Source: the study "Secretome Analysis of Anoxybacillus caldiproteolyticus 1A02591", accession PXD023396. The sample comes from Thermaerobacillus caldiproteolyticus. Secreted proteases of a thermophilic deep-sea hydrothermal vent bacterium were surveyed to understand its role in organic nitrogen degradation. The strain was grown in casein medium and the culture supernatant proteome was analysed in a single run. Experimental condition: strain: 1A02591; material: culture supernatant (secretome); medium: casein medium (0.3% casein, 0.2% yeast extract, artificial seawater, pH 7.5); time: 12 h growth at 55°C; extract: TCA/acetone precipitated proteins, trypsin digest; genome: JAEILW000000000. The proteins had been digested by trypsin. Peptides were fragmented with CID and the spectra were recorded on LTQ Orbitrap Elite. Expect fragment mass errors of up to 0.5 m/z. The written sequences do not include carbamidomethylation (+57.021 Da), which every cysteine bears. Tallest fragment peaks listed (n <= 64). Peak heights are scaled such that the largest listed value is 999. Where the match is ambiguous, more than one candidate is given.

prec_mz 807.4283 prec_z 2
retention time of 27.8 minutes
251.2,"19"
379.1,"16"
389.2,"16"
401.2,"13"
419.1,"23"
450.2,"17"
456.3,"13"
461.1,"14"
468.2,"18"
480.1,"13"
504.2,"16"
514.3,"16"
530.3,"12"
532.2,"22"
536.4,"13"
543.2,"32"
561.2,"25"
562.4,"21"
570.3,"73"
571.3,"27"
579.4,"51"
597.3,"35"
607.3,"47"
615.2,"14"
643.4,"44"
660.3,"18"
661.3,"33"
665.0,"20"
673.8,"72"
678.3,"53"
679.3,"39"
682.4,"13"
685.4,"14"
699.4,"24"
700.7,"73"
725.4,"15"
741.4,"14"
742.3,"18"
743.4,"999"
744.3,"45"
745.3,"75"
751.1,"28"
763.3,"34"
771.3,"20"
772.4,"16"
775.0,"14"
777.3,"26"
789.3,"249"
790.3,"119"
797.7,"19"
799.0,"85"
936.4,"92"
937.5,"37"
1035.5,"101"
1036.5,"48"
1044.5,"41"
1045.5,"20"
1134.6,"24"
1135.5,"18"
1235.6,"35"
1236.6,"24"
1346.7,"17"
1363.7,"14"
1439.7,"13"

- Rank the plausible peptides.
  1. LHQTVVHNDNPAIR (99%)

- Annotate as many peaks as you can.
  456.3 [y4], 570.3 [y5], 685.4 [y6], 936.4 [y8], 1035.5 [y9], 1134.6 [y10], 1235.6 [y11], 751.1 [y13²⁺], 579.4 [b5], 678.3 [b6], 1044.5 [b9], 1439.7 [b13], 561.2 [b5-H2O], 661.3 [b6-NH3], 571.3 [y5 isotope], 937.5 [y8 isotope], 1036.5 [y9 isotope], 1045.5 [b9 isotope], 1135.5 [y10 isotope], 1236.6 [y11 isotope]